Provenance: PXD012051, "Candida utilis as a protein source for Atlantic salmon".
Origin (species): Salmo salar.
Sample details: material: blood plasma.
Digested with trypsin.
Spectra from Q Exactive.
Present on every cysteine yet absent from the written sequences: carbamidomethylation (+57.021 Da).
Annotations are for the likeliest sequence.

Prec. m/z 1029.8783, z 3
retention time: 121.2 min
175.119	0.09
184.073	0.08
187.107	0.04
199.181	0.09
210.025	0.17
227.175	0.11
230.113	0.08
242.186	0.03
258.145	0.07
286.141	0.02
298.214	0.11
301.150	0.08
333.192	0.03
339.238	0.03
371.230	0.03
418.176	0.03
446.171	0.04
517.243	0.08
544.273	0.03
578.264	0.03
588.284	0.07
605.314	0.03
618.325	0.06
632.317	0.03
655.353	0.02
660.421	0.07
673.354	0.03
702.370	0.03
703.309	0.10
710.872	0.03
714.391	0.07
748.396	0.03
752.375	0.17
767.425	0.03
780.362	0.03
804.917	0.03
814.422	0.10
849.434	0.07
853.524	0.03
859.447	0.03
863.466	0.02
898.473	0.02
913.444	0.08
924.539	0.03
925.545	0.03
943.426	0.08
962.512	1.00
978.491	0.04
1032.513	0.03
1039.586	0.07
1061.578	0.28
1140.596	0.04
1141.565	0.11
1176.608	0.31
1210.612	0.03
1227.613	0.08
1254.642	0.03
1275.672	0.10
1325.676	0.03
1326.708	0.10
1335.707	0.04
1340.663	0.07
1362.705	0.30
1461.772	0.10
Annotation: {"962.512": "y8", "1176.608": "y10", "1362.705": "y12", "1061.578": "y9", "752.375": "y6", "1461.772": "y13", "1326.708": "b13", "703.309": "b7", "1275.672": "y11", "175.119": "y1", "230.113": "int TQ", "517.243": "b5", "913.444": "b9", "301.150": "int TQA", "588.284": "b6", "258.145": "b3", "187.107": "int VS", "446.171": "int CVAD", "1140.596": "b11", "1210.612": "b12-NH3", "418.176": "b4", "804.917": "b16-H2O^2", "242.186": "int IK", "605.314": "b12-H2O^2", "578.264": "int PYSMV", "339.238": "int PIK", "898.473": "b18-NH3^2", "286.141": "int VAD", "863.466": "b17^2"}
ID: SGICVADPIKVSVTQAVSVDVPLPYSMVR [high, 99%]
Mods: only the fixed ones
Chemical formula: C136H227N35O42S2
Monoisotopic mass: 3086.6144 Da
Cleavages seen: 16 of 28
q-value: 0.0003
From protein: Complement C5 isoform X1 (c5, A0A1S3PRG9)
Location: 819-847
Residues the ladder does not order: S1-I3, P8-I9, K10-V11, S12-V13, T14-A16, P22-L23, P24-V28